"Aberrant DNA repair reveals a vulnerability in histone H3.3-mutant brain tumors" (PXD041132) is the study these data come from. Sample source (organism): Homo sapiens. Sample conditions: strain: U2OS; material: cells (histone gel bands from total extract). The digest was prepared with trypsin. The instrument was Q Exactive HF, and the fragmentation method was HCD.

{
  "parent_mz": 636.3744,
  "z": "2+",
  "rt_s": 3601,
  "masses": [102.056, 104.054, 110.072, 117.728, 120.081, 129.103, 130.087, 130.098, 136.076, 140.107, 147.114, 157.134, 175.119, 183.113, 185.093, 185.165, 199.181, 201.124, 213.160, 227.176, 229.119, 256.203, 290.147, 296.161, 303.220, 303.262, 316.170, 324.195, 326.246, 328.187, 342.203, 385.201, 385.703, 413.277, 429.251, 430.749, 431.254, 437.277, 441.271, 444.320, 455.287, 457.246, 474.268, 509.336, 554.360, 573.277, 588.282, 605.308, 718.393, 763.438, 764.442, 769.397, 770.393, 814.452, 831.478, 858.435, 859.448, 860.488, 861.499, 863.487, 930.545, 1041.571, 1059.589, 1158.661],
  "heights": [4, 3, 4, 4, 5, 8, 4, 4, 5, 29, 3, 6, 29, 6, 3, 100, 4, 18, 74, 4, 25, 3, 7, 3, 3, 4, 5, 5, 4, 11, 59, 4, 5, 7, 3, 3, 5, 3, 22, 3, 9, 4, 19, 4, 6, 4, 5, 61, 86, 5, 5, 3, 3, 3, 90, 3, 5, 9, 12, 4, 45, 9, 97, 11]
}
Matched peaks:
mz,ion
102.056,Imm-E
104.054,Imm-M
175.119,y1
185.165,a2
199.181,int. LL-CO
201.124,int. VE-CO
213.160,b2
227.176,int. LL
229.119,int. VE
290.147,y2
316.170,int. MK[+56.0262]
324.195,b3-H2O
326.246,int. VLL
328.187,int. VEV
342.203,b3
413.277,a4
429.251,int. LMK[+56.0262]
441.271,b4
455.287,int. EVLL
457.246,y3-NH3
474.268,y3
554.360,b5
588.282,y4-NH3
605.308,y4
718.393,y5
814.452,y6-NH3
831.478,y6
930.545,y7
1041.571,y8-H2O
1059.589,y8
1158.661,y9
Top hit: IVEVLLMK[+56.0262]DR
P(correct): 90%
Also possible: none in contention
Modifications: propionylation on K8
Calculated mass: 1270.7319 Da
Intensity explained: 83%
Backbone bonds with an ion: 9 of 9
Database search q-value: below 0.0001
Observed mass: 1270.734 Da